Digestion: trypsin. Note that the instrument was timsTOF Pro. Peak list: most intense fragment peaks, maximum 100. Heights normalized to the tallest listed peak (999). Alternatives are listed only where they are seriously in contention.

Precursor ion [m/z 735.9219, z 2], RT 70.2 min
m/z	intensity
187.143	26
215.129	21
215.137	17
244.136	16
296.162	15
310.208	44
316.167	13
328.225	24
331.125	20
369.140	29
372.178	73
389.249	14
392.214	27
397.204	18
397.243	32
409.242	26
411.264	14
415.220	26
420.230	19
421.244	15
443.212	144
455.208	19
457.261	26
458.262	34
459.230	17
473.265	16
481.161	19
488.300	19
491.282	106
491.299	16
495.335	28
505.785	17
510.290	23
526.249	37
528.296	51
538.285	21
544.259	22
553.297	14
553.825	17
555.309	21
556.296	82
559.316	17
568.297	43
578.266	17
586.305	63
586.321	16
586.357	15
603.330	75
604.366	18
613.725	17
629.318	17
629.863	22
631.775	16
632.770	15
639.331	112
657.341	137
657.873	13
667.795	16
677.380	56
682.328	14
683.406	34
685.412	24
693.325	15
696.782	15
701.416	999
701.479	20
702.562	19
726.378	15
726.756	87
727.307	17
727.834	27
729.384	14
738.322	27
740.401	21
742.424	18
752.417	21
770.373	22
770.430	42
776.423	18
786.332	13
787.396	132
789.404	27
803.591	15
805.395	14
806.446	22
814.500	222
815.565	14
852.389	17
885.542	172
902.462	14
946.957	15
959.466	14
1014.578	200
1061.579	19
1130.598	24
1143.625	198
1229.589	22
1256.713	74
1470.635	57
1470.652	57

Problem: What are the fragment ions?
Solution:
- 392.214: y4
- 491.282: y5 +V
- 604.366: y6 +I
- 701.416: y7 +P
- 814.500: y8 +I
- 885.542: y9 +A
- 1014.578: y10 +E
- 1143.625: y11 +E
- 1256.713: y12 +I
- 685.412: y13^2 +I
- 215.137: b2 +TI
- 328.225: b3 +I
- 457.261: b4 +E
- 586.305: b5 +E
- 657.341: b6 +A
- 770.430: b7 +I
- 473.265: y5-18
- 586.357: y6-18
- 683.406: y7-18
- 310.208: b3-18
- 568.297: b5-18
- 639.331: b6-18
- 752.417: b7-18
- 187.143: a2
- 372.178: internal IEE
- 397.243: internal PIVS
- 443.212: internal IEEA
- 555.309: internal PIVSGT

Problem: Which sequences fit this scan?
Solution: TIIEEAIPIVSGTK
Match confidence: 99%
Could also be: -